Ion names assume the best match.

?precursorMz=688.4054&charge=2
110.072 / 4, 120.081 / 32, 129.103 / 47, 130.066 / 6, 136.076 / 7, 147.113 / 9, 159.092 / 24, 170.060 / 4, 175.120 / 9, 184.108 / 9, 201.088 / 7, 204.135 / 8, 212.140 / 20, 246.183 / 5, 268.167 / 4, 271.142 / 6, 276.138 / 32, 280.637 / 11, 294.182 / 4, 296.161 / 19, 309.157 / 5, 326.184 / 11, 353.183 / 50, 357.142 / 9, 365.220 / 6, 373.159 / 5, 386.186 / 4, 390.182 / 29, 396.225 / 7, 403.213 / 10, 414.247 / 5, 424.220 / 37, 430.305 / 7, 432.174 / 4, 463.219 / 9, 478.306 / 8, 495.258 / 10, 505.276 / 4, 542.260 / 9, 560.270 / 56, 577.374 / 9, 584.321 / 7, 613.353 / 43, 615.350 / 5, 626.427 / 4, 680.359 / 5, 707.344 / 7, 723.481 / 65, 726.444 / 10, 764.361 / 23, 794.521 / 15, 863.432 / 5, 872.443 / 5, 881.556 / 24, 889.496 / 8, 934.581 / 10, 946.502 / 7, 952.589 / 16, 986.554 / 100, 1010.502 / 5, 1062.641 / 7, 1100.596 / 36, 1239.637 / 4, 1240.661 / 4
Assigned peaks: y1-H2O = 129.103, y1 = 147.113, y2 = 246.183, a3 = 268.167, int PPV = 294.182, b3 = 296.161, b4 = 353.183, int APPV = 365.220, a5 = 396.225, b5 = 424.220, y4 = 430.305, int PPVAL = 478.306, b6 = 495.258, int PPVALV = 577.374, y6 = 626.427, y7 = 723.481, y8 = 794.521, y9 = 881.556, y10-H2O = 934.581, b11 = 946.502, y10 = 952.589, y12-H2O = 1062.641
Plausible peptides:
#1 (pyro)-EALGAASAPPVALVK 75%
#2 another sequence or form 25%
Precursor neutral mass: 1374.796 Da

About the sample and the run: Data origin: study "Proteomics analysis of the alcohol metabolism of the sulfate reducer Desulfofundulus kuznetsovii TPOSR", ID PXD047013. Derived from Desulfofundulus sp. TPOSR. Sample details: strain: TPOSR (DSM 110707); genome: GCF_011393055.1; material: cells; treatment: lactate (20 mM) as electron donor; time: mid-exponential phase. Proteolysis was carried out with trypsin. Instrument: Orbitrap Exploris 480, HCD.